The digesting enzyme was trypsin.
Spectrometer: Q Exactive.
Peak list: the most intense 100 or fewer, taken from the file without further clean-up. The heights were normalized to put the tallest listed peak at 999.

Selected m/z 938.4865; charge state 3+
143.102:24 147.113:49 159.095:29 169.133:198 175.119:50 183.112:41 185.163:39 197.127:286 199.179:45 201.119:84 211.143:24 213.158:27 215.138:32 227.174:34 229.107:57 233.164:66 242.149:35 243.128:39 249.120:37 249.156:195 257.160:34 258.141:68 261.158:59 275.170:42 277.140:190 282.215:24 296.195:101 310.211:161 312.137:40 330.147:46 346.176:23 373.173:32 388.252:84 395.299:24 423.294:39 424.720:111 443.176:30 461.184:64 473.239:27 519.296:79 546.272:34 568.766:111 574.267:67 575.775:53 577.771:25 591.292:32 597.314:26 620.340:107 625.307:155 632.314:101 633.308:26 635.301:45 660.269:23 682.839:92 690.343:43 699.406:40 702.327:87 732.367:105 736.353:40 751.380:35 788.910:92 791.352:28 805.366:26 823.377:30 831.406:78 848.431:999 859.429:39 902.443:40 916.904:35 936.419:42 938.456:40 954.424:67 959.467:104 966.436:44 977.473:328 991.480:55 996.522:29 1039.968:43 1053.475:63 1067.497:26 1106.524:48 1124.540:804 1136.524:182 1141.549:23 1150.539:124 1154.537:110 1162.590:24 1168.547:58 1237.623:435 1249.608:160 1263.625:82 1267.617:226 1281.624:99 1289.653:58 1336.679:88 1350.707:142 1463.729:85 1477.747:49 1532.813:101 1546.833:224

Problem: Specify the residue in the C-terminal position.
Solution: Lysine, symbol K.

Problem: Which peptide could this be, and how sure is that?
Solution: YIGSDVTSMVTLPVIIFEPMTMLQK [0.99]

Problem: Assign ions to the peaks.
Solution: y7 (848.431); y9 (1124.540); y10 (1237.623); y8 (977.473); int. PV (197.127); b12 (1267.617); y13 (1546.833); int. PV-CO (169.133); a2 (249.156); b11-H2O (1136.524); int. LPV (310.211); b12-H2O (1249.608); y11 (1350.707); y7^2 (424.720); b11 (1154.537); y5 (620.340); y8-H2O (959.467); int. PMTMLQ (702.327); b14 (1463.729); y3 (388.252); y4 (519.296); y7-NH3 (831.406); y2-NH3 (258.141); b9 (954.424); int. PMTML (574.267); int. IF-CO (233.164); int. PMTM (461.184); b10 (1053.475); int. IF (261.158); y1 (147.113); y9-H2O (1106.524); int. PMT (330.147); int. II-CO (199.179); b6 (635.301); b9-H2O (936.419); y2 (275.170); int. PMT-H2O (312.137); b7 (736.353); int. PVIIFE (699.406); int. LPVI (423.294); int. VI-CO (185.163); y6 (751.380); int. LQ (242.149); int. II (227.174); y2-H2O (257.160); int. TL (215.138); int. IGSD (373.173); b8 (823.377); int. VI (213.158); b8-H2O (805.366); int. LP (211.143); int. TML (346.176)